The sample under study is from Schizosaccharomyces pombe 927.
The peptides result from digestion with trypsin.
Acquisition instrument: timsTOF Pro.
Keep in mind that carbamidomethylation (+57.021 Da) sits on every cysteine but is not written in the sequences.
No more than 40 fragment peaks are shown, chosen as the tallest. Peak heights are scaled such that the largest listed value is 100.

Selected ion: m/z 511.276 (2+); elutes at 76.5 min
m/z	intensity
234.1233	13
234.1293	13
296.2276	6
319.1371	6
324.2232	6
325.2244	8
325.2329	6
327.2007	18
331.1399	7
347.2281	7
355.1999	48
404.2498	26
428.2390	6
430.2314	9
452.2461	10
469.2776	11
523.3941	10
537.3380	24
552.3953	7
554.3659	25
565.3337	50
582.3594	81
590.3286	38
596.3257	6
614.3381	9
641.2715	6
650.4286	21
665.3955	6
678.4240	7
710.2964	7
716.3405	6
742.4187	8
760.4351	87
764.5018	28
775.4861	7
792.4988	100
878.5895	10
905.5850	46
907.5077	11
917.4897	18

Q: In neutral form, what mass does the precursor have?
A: 1020.537 Da, calculated as (m/z − 1.00728) × 2.

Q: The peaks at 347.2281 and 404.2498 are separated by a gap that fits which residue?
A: The spacing of 57.0217 matches glycine (G), whose residue mass is 57.0215.

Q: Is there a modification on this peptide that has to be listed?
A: No.

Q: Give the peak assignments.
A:
a2	234.1233
b3	319.1371
int WGS	331.1399
y3	347.2281
y4	404.2498
y5	590.3286
y7-H2O	742.4187
y7	760.4351
y8	907.5077

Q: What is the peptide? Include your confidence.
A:
#1 NFGLWGSLK: secure, 99%
Likely also present: KVPSGIPLIP, 2+, precursor 510.83. Ions: b3 325.2244, b5 469.2776, b6 582.3594, b8 792.4988, b9 905.5850